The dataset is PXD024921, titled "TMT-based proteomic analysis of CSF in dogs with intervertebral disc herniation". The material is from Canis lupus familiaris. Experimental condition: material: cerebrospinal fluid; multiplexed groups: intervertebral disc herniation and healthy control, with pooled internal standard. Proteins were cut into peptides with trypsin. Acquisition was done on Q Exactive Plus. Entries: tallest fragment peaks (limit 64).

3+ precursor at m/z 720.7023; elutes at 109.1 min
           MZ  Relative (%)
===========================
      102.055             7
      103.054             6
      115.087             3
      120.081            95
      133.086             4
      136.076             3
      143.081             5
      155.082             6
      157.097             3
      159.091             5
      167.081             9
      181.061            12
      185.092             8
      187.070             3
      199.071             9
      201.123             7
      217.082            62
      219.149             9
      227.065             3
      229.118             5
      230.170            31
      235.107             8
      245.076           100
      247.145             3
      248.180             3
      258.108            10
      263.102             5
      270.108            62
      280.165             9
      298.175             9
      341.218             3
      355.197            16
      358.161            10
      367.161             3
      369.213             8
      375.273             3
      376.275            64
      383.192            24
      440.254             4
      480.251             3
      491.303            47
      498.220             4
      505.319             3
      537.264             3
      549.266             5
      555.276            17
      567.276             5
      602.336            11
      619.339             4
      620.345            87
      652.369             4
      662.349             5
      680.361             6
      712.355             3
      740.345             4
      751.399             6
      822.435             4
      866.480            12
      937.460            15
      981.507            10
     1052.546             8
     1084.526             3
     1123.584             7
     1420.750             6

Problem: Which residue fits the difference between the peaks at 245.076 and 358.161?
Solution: The gap is 113.085, which matches leucine or isoleucine (L/I), residue mass 113.084.

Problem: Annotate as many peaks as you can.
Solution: y1 = 376.275 | y2 = 491.303 | y3 = 620.345 | y5 = 866.480 | y6 = 981.507 | y7 = 1052.546 | y8 = 1123.584 | y10++ = 662.349 | y11 = 1420.750 | b2 = 245.076 | b3 = 358.161 | b7 = 740.345 | y3-H2O = 602.336 | b2-H2O = 227.065 | a2 = 217.082 | a7 = 712.355 | internal AA-CO = 115.087 | internal AA = 143.081 | internal PG = 155.082 | internal PS-CO = 157.097 | internal PS-H2O = 167.081 | internal PS = 185.092 | internal AD = 187.070 | internal SL = 201.123 | internal FV-CO = 219.149 | internal DL = 229.118 | internal DF-CO = 235.107 | internal FV = 247.145 | internal AAD = 258.108 | internal DF = 263.102 | internal PGD = 270.108 | internal LPS-H2O = 280.165 | internal LPS = 298.175 | internal PSLA = 369.213 | internal LPGD = 383.192 | internal PSLAAD = 555.276 | internal PGDLPS = 567.276 | imm E = 102.055 | imm F = 120.081 | cleaved tag = 230.170

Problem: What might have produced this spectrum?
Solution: DELPGDLPSLAADFVEDK(tmt)
Conf.: 0.99
Other contenders: none

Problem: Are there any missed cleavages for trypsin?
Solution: No missed cleavages.

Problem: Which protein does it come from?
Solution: Albumin (ALB, P49822), residues 320 to 337.